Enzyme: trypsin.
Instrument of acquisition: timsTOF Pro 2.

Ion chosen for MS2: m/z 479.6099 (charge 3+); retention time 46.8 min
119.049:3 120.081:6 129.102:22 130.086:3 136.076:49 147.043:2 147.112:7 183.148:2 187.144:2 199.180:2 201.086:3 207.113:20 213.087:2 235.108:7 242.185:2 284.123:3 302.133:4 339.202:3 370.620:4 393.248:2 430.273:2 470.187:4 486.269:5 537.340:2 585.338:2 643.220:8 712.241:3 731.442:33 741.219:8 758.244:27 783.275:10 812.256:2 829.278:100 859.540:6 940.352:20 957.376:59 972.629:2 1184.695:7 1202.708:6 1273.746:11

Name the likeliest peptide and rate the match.
#1 YAETLKPIQFVK - high, 99%

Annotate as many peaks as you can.
| m/z | ion |
|---|---|
| 136.076 | imm(Y) |
| 731.442 | y6 |
| 129.102 | y1-H2O |
| 207.113 | a2 |
| 1273.746 | y11 |
| 235.108 | b2 |
| 1184.695 | y10-H2O |
| 147.112 | y1 |
| 1202.708 | y10 |
| 859.540 | y7 |
| 120.081 | imm(F) |
| 486.269 | internal PIQF |
| 302.133 | internal AET |
| 130.086 | y1-NH3 |
| 339.202 | internal PIQ |
| 284.123 | internal AET-H2O |
| 972.629 | y8 |
| 585.338 | internal PIQFV |
| 393.248 | y3 |
| 430.273 | y7++ |
| 537.340 | y9++ |

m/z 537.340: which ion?
The peak at m/z 537.340 comes from y9++, that is, the last 9 residues (TLKPIQFVK), charge 2+.

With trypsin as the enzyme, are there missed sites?
No.

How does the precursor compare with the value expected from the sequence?
The calculated value is m/z 479.6098, and the resulting error is +0.3 ppm.